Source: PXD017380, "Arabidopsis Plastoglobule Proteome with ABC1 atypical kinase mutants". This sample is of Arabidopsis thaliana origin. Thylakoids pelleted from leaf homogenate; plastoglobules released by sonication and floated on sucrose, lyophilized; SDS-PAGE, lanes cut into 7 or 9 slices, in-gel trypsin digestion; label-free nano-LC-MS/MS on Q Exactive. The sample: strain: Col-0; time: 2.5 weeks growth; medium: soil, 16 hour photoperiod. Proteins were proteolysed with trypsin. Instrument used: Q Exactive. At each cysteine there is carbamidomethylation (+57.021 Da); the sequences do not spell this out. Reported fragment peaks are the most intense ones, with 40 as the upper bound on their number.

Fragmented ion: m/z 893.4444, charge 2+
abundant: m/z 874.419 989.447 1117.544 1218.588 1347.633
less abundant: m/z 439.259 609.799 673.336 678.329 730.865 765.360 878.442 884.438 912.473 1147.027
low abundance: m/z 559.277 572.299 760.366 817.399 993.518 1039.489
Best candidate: [Gln->pyro-Glu]-QTLLETKDGGSTWNPR
Match probability: 99%
Modifications: cyclisation to pyroglutamate on the N-terminus | Elemental formula: C77H120N22O27 | Calculated mass: 1784.8693 Da | Matched intensity: 84% | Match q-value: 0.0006 | Residues whose order the peaks leave open: Q1-L3, W13-R16
Fragment matches:
572.299,y(4)
673.336,y(5)
760.366,y(6)
817.399,y(7)
874.419,y(8)
989.447,y(9)
1117.544,y(10)
559.277,y(10)++
1218.588,y(11)
609.799,y(11)++
1347.633,y(12)
730.865,y(13)++
439.259,b(4)
912.473,b(8)
884.438,precursor-H2O++